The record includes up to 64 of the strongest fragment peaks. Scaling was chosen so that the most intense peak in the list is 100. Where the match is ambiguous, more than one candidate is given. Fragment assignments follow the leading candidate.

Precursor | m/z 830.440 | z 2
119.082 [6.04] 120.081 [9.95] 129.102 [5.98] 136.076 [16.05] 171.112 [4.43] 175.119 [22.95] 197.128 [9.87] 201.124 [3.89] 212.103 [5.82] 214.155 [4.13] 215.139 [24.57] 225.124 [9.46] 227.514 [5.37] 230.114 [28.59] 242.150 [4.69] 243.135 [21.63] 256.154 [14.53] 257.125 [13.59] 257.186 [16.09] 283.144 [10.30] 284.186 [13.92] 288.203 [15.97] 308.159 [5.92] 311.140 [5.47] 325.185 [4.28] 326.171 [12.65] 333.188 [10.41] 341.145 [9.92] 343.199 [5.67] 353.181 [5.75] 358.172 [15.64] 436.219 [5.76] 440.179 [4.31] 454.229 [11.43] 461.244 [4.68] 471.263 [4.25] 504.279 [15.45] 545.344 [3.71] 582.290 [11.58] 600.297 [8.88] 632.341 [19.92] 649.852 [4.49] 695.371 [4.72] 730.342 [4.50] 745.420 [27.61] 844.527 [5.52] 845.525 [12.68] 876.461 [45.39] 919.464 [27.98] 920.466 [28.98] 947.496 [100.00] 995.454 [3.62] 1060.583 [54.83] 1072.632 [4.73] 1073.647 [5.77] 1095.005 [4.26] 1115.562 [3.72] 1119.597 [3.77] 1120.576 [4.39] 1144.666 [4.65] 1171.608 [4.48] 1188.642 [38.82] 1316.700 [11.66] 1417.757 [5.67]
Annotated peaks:
ion	m/z
y1	175.119
y2	288.203
y4	504.279
y5	632.341
y6	745.420
y7	876.461
y8	947.496
y9	1060.583
y10	1188.642
y11	1316.700
y12	1417.757
b2	243.135
b5	600.297
y10-17	1171.608
y11-18(2+)	649.852
b2-18	225.124
b3-18	326.171
b4-18	454.229
b5-18	582.290
b6-18	695.371
a2	215.139
internal TQ-18	212.103
internal QI-28	214.155
internal TQ	230.114
internal QI	242.150
internal QQ	257.125
internal LTQ-18	325.185
internal LTQ	343.199
internal TQQ	358.172
Interpretation: ELTQQIAMLQSEIR, 99%
Modified residues: none
Molecular formula: C70H122N20O24S
Monoisotopic mass: 1658.8662 Da
Matched intensity: 66%
Backbone bonds with an ion: 11 of 13
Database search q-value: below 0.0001
Protein's organism: Myxococcus xanthus
Observed mass: 1658.865 Da
Residues whose order the peaks leave open: E1-L2, S11-E12

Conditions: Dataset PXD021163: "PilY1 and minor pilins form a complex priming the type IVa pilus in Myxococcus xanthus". The sample derives from Myxococcus xanthus DK 1622. Sample details: strain: DK1622 derivative. The proteins had been digested by trypsin. Spectrometer: Q Exactive.